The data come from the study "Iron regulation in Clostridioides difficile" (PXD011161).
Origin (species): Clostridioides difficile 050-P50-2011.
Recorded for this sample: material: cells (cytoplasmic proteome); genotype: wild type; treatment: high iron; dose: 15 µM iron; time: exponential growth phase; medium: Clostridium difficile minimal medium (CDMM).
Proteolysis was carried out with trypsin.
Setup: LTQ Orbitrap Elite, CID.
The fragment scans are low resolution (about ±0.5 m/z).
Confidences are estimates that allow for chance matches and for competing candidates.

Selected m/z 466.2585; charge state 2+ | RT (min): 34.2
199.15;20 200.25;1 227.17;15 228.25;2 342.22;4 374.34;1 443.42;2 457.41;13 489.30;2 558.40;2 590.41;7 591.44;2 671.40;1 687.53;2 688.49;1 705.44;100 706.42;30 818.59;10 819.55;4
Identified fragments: 199.15 = a2; 227.17 = b2; 342.22 = b3; 374.34 = y3; 443.42 = b4; 457.41 = precursor-H2O²⁺; 489.30 = y4; 558.40 = b5; 590.41 = y5; 591.44 = y5 13C; 671.40 = b6; 687.53 = y6-H2O; 705.44 = y6; 706.42 = y6 13C; 818.59 = y7; 819.55 = y7 13C
Best match: ILDTDINK
Assignment confidence: high, 99%
Intensity explained: 98% | Bonds covered: 6 of 7 | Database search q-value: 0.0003 | Residues whose order the peaks leave open: N7-K8